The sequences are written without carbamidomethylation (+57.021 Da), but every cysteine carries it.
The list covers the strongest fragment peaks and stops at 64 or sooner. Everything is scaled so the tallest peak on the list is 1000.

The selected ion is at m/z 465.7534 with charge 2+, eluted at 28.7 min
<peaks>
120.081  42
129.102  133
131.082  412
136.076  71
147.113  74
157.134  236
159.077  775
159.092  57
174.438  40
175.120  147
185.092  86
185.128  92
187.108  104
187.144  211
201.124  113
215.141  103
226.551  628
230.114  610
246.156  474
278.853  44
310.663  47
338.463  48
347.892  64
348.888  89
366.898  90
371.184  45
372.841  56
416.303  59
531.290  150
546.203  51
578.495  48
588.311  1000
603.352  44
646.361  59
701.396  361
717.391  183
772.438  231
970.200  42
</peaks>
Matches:
1) SAALGGLDAR (very strong, 99%)
Calculated mass: 929.4930 Da
Mass error: -0.9 ppm
Matched intensity: 63%
Backbone bonds with an ion: 6 of 9
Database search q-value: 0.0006
Measured neutral mass: 929.492 Da
Order not shown by the fragments: S1-A2, G6-D8
Identified fragments:
mz,ion
175.120,y1
246.156,y2
531.290,y5
588.311,y6
701.396,y7
772.438,y8
159.077,b2
230.114,b3
131.082,a2
157.134,int. AL-CO
185.128,int. AL

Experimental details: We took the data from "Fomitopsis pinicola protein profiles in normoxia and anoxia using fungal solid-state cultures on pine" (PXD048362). The biological source of the sample is Fomitopsis pinicola. enzyme=trypsin. The peptides were measured on Orbitrap Exploris 480.